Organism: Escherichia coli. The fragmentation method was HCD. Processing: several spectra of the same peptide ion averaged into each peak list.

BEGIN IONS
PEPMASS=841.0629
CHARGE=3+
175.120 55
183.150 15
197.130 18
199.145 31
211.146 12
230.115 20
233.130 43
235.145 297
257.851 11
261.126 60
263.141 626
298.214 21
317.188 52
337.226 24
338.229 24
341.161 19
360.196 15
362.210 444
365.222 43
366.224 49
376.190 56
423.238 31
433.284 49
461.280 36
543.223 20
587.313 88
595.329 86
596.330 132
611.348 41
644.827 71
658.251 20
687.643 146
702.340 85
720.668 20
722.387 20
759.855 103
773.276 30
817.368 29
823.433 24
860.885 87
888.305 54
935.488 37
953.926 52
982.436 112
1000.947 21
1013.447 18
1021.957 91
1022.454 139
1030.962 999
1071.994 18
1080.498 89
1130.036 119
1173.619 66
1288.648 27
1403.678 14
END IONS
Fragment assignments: 175.120 is y1; 423.238 is y3; 722.387 is y6; 1173.619 is y10; 587.313 is y10++; 1288.648 is y11; 644.827 is y11++; 1403.678 is y12; 702.340 is y12++; 759.855 is y13++; 817.368 is y14++; 860.885 is y15++; 953.926 is y16++; 982.436 is y17++; 1030.962 is y18++; 1080.498 is y19++; 720.668 is y19+++; 1130.036 is y20++; 263.141 is b2; 362.210 is b3; 461.280 is b4; 1021.957 is y18-H2O++; 1022.454 is y18-NH3++; 235.145 is a2; 433.284 is a4; 197.130 is internal-VP; 199.145 is internal-VV; 298.214 is internal-VVV; 341.161 is internal-PGW; 543.223 is internal-PGWSD; 658.251 is internal-PGWSDD
Likeliest peptide: YVVVPGWSDDDDSAHRLGEFTR
Confidence: firm
Runners-up: none in contention
Formula: C111H161N31O37
Protein's organism: Escherichia coli
Order not fixed by the main ion series: Y1-V2, S13-R16, L17-E19, F20-T21